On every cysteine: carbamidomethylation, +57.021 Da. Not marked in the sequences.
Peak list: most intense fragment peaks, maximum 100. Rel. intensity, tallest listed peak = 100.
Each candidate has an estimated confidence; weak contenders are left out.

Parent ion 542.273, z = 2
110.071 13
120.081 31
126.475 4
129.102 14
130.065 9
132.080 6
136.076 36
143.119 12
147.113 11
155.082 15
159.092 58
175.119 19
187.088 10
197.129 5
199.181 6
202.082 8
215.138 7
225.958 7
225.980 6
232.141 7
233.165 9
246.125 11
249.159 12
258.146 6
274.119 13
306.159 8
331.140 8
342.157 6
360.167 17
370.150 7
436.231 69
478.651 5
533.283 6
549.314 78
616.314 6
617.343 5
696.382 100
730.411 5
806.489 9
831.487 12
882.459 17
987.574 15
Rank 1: GGSWFLGFGR, 0.99
Monoisotopic mass: 1082.5298 Da; Explained intensity: 60%; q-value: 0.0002; Precursor neutral mass: 1082.531 Da; Stretches of unproven order: G1-S3, G7-F8
Marked peaks: imm(F) 120.081, imm(W) 159.092, y1 175.119, b3 202.082, y2 232.141, int SW-28 246.125, int SW 274.119, int GSW 331.140, b4-18 370.150, y4 436.231, y5 549.314, y6 696.382, y7 882.459

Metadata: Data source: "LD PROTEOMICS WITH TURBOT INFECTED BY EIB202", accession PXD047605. Species of origin: Scophthalmus maximus. Sample details: material: liver lipid droplets; time: 48 hours post-injection; treatment: PBS injection (control). Digestion: trypsin. The instrument was Q Exactive HF, and the fragmentation method was HCD.